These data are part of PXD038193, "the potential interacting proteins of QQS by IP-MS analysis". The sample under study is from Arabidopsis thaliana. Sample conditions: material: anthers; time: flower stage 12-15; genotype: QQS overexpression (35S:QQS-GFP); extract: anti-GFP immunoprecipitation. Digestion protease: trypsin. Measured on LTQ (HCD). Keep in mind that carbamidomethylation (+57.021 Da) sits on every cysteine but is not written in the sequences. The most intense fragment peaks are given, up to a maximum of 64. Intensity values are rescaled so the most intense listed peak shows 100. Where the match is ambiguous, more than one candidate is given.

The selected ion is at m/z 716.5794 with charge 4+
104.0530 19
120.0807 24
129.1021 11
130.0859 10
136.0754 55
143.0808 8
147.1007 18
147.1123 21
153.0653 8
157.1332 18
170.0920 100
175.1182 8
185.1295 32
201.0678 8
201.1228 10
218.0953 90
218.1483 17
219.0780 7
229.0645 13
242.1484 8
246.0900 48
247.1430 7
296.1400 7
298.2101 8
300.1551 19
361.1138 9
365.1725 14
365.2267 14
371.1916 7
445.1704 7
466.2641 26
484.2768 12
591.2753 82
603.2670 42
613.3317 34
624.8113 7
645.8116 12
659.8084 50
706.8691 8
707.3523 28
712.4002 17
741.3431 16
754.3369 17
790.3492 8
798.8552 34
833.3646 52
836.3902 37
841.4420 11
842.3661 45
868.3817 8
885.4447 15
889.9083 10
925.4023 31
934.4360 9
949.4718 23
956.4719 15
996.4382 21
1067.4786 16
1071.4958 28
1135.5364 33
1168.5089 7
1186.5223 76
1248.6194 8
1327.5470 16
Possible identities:
* VGGTNHSHATQDLYDSIAAGNYPEW[Dioxidation]K, 0.85
* something unlisted, 0.15
Mods: dioxidation on W25
Precursor error: +1.4 ppm
Matched intensity: 37%
Cleavages seen: 13 of 25
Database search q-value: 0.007
Neutral mass: 2862.288 Da
Stretches of unproven order: V1-H8, A9-D12, P23-W25
Assigned peaks:
591.2753  y4
136.0754  immonium Y
833.3646  b16-H2O++
659.8084  b13++
842.3661  b16++
603.2670  b12++
798.8552  b15++
925.4023  y7
996.4382  y8
147.1123  y1
754.3369  y5
1067.4786  y9
741.3431  b14++
129.1021  a2
889.9083  b17-H2O++
130.0859  y1-NH3
934.4360  b18++
868.3817  y6
790.3492  b8
445.1704  int PEW[Dioxidation]
296.1400  y4++